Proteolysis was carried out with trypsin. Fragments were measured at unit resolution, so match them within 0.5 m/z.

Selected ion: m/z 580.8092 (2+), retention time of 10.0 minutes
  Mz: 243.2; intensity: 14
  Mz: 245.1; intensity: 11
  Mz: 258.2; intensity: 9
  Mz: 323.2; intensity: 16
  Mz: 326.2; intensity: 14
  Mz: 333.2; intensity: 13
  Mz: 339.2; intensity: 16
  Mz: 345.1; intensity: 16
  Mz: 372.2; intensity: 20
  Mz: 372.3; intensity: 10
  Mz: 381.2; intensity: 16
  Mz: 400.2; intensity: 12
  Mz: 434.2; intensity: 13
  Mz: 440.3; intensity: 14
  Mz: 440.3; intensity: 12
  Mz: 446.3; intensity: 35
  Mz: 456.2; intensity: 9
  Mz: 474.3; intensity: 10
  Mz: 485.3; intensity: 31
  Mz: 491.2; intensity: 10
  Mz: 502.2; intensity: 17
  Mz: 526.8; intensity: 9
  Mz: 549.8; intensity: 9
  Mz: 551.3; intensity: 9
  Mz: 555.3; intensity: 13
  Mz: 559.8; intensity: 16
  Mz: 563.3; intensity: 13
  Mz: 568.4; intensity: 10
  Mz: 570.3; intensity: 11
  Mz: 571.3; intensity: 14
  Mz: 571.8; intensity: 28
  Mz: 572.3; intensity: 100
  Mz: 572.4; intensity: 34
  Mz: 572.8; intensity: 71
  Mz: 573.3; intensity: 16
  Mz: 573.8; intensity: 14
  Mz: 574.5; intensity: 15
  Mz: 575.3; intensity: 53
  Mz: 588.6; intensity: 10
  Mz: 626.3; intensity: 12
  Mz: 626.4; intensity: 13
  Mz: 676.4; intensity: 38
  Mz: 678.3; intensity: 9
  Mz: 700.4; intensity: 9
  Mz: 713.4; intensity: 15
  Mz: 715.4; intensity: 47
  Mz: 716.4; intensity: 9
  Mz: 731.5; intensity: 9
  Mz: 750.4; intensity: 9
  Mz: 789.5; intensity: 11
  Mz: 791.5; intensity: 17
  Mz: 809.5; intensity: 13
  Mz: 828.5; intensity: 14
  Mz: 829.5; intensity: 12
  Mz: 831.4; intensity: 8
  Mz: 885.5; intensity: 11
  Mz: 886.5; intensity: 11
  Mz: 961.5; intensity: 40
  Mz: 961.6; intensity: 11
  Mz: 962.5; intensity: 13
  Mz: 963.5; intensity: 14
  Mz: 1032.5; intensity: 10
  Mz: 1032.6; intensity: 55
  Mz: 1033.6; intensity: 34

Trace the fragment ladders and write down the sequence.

From precursor m/z 580.8092 and charge 2+, the neutral mass comes to 1159.604 Da.

For the y series, read from the C-terminus and start from water plus a proton (19.018):
y? 333.2: +314.2 = a mass that would fit K/Q + W
y? 446.3: +113.1 = L/I
y? 575.3: +129.0 = E
y? 676.4: +101.1 = T
y? 789.5: +113.1 = L/I
y? 961.5: +172.0 = a mass that would fit A + T, or D + G
y? 1032.6: +71.1 = A
Step from the final y ion to the whole peptide (MH+): 128.0 = K/Q

b fragments, read from the N-terminus, starting with one proton (1.007):
b? 372.2: +371.2 = a gap, left open
b? 485.3: +113.1 = L/I
b? 715.4: +230.1 = a mass that would fit D + D, or E + T, or M + V
b? 828.5: +113.1 = L/I
b? 885.5: +57.0 = G
The last b ion falls 257.1 short of MH+ minus water, which corresponds to a mass that would fit A + W, or C(+57.02) + P, or E + K/Q, or R + T

What the steps support is (K/Q)A(172.0 Da)LTELG(257.1 Da); they leave the rest open. L stands for leucine or isoleucine, which have the same mass.

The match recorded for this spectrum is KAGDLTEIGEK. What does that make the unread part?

172.0 = GD (calculated 172.048)
257.1 = EK (calculated 257.138)
Calculated mass 1159.608 Da; observed 1159.604 Da.

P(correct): 99%
Annotated peaks: 258.2 y2-18, 333.2 y3, 372.2 b4, 446.3 y4, 485.3 b5, 568.4 b6-18, 571.8 parent-18(2+), 575.3 y5, 676.4 y6, 715.4 b7, 716.4 b7 13C, 789.5 y7, 828.5 b8, 885.5 b9, 886.5 y8-18, 961.5 y9, 1032.6 y10, 1033.6 y10 13C